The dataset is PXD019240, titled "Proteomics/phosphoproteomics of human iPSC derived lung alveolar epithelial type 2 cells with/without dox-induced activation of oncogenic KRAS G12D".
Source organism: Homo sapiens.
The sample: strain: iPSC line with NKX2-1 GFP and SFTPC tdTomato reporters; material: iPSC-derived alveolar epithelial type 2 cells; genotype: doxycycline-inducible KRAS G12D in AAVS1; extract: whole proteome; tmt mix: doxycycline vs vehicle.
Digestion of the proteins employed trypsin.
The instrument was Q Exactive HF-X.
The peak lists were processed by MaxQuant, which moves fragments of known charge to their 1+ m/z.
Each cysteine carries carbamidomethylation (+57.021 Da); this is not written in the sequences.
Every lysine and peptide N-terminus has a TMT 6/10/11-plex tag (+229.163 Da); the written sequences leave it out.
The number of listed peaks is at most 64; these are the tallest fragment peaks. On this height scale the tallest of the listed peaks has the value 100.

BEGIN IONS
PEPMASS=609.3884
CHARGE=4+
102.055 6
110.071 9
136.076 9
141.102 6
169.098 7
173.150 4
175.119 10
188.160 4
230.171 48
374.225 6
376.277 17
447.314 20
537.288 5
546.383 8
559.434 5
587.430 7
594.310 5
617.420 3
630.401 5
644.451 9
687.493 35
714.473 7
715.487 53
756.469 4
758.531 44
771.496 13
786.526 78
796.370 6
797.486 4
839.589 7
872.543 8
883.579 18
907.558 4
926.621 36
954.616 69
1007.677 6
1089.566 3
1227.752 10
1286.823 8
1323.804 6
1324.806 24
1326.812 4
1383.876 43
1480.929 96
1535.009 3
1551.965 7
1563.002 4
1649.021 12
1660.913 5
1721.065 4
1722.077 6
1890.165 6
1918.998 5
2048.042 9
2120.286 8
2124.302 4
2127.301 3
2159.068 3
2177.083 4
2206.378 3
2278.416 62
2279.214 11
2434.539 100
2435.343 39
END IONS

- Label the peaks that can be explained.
  141.10 -> int(AP-CO), 169.10 -> int(AP), 230.17 -> tag ion, 376.28 -> y1, 447.31 -> y2, 546.38 -> y3, 559.43 -> a1, 587.43 -> b1, 617.42 -> y4, 644.45 -> b2, 687.49 -> a3, 714.47 -> y5, 715.49 -> b3, 758.53 -> a4, 771.50 -> y6, 786.53 -> b4, 872.54 -> y7, 883.58 -> b5, 926.62 -> a6, 954.62 -> b6, 1286.82 -> y9, 1383.88 -> y10, 1480.93 -> y11, 1535.01 -> a10, 1551.97 -> y12, 1563.00 -> b10, 1649.02 -> y13, 1721.07 -> b12, 1722.08 -> b12 isotope, 2434.54 -> parent

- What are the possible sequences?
  KGAAPAPPGKTGPAVAK - very strong

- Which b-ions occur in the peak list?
  b1, b2, b3, b4, b5, b6, b10 and b12.

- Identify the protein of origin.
  Treacle protein (TCOF1, Q13428), residues 384 to 400.

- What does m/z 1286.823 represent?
  The peak at m/z 1286.823 comes from y9, that is, the last 9 residues (GKTGPAVAK), charge 1+.